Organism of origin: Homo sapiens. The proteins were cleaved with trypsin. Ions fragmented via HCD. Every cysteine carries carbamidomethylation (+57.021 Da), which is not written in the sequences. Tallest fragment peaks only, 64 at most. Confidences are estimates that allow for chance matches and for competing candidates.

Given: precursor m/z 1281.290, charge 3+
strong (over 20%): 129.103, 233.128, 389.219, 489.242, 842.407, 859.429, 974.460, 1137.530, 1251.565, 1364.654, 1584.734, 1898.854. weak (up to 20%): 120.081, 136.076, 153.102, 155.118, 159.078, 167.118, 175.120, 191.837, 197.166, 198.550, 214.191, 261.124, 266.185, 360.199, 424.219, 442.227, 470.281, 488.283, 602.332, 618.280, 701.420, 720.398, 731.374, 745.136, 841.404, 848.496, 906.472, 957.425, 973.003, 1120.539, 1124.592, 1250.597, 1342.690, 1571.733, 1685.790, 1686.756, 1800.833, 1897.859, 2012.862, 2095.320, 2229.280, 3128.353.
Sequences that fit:
* KISATSIFFESMPYKVN[+0.9840]PDTGYINYDQLEENAR | 0.85
Mods: deamidation on N17
Elemental formula: C172H257N41O57S
Source protein: Serine hydroxymethyltransferase, cytosolic (SHMT1, P34896)
Residues: 159-191
Taxon: Homo sapiens
Measured neutral mass: 3840.848 Da
Ions assigned:
859.429	y7+
1251.565	y10+
489.242	y4+
233.128	internal-PY-CO
389.219	internal-PYK
974.460	y8+
1584.734	y13+
1364.654	y11+
842.407	y7-NH3+
1137.530	y9+
120.081	imm F
261.124	internal-PY
1897.859	y16+
1800.833	y15+
2012.862	y17+
1685.790	y14+
973.003	b17++
1250.597	y21++
731.374	y6+
1342.690	b12+
701.420	b7+
1120.539	y19++
618.280	y5+
1124.592	b10+
906.472	b16-H2O++
136.076	imm Y
848.496	b8+
360.199	y3+
841.404	y7-H2O+
214.191	a2+
957.425	y8-NH3+
175.120	y1+
159.078	internal-SA